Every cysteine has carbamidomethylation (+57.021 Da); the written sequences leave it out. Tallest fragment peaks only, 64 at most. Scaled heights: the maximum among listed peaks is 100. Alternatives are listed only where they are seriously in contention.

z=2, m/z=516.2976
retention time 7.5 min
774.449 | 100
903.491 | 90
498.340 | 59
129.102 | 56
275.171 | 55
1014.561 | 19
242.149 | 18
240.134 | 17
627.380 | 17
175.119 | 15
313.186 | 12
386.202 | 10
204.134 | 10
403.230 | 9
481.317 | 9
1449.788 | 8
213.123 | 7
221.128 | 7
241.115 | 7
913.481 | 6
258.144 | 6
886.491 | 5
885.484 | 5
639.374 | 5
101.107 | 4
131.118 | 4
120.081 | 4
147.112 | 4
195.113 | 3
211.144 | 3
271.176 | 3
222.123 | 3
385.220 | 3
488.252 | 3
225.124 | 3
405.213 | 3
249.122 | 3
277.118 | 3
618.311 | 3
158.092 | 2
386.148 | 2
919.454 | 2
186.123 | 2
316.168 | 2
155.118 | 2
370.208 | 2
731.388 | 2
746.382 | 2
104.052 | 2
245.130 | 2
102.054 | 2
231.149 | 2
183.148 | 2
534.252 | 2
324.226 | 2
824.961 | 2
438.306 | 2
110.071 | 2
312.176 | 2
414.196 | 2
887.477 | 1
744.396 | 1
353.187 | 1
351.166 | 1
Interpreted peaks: y1 +R (175.119); y4 +PLL (498.340); y5 +E (627.380); y6 +F (774.449); y7 +E (903.491); b2 +KE (258.144); b3 +F (405.213); b4 +E (534.252); b6 +PL (744.396); y1-NH3 (158.092); y2-NH3 (271.176); y4-NH3 (481.317); y7-H2O (885.484); b2-H2O (240.134); b2-NH3 (241.115); a1 (101.107); PL-CO internal (183.148); PL internal (211.144); EF-CO internal (249.122); EF internal (277.118); PLL internal (324.226); E immonium (102.054); F immonium (120.081); y7-H2O 13C (886.491)
Peptide call: KEFEPLLR
Match confidence: very strong
Molecular formula: C48H78N12O13
Intensity explained: 56%
Cleavages seen: 6 of 7
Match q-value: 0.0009

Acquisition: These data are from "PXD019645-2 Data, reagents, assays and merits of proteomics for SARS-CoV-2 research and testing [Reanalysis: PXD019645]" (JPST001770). Enzyme used for proteolysis: trypsin. Recorded on Orbitrap Fusion Lumos.